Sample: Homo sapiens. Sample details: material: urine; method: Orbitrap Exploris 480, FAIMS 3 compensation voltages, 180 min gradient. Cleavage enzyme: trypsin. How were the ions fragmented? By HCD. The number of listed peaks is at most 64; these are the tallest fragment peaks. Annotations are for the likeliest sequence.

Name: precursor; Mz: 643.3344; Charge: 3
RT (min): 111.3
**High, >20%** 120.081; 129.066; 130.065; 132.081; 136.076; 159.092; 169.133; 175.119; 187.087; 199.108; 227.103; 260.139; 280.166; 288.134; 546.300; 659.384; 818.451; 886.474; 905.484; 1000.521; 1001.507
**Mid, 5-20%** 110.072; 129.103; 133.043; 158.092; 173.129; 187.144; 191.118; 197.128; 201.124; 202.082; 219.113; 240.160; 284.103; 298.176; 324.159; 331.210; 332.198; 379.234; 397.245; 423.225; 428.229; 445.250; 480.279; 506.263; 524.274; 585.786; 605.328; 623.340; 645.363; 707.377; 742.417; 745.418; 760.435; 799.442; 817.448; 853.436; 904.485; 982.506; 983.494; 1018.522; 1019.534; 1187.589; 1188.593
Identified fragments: 158.09 -> y1-NH3, 159.09 -> W immonium, 169.13 -> internal PV-CO, 173.13 -> internal VT-CO, 175.12 -> y1, 197.13 -> internal PV, 199.11 -> a2, 201.12 -> internal VT, 202.08 -> internal NS, 227.10 -> b2, 260.14 -> internal TW-CO, 280.17 -> internal PVT-H2O, 288.13 -> internal TW, 298.18 -> internal PVT, 324.16 -> b3, 331.21 -> y3, 397.25 -> internal PVTV, 423.23 -> b4, 428.23 -> y4-NH3, 445.25 -> y4, 506.26 -> b5-H2O, 524.27 -> b5, 546.30 -> y5, 605.33 -> b6-H2O, 623.34 -> b6, 659.38 -> y6, 742.42 -> y7-H2O, 760.44 -> y7, 799.44 -> y8-H2O, 817.45 -> y8, 886.47 -> y9-H2O, 904.49 -> y9, 1000.52 -> y10-H2O, 1001.51 -> y10-NH3, 1018.52 -> y10, 1187.59 -> y11-NH3, 1188.59 -> y11-NH3 13C
Best hit: PEPVTVTWNSGTLTNGVR (99%)
Explained intensity: 69%; Backbone bonds with an ion: 14 of 17; Order taken from the database: P1-E2, T7-W8, G16-V17